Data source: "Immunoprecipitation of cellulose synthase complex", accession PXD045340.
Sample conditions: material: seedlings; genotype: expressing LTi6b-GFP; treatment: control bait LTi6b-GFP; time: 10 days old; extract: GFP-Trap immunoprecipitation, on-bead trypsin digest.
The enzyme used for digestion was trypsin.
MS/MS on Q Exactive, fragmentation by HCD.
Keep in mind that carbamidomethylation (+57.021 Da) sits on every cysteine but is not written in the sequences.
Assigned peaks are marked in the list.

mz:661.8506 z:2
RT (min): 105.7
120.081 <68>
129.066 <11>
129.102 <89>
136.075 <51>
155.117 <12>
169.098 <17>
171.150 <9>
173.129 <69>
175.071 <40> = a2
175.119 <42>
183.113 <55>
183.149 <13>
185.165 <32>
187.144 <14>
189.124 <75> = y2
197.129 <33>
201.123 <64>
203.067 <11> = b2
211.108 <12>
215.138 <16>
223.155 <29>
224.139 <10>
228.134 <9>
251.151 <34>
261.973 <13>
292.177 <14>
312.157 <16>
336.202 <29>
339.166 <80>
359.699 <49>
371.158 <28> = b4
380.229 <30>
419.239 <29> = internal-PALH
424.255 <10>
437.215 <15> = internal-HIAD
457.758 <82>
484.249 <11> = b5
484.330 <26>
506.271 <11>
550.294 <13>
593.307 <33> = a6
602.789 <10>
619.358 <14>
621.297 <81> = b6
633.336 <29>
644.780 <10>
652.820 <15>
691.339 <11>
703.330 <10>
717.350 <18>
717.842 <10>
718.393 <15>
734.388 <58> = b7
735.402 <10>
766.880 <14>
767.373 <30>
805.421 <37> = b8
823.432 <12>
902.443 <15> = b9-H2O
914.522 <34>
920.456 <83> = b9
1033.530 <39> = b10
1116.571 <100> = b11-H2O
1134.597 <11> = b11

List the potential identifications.
DSPALHIADLTVA, probability 0.99

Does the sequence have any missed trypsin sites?
None were missed.

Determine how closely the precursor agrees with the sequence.
The error is -0.9 ppm, given a calculated m/z of 661.8512.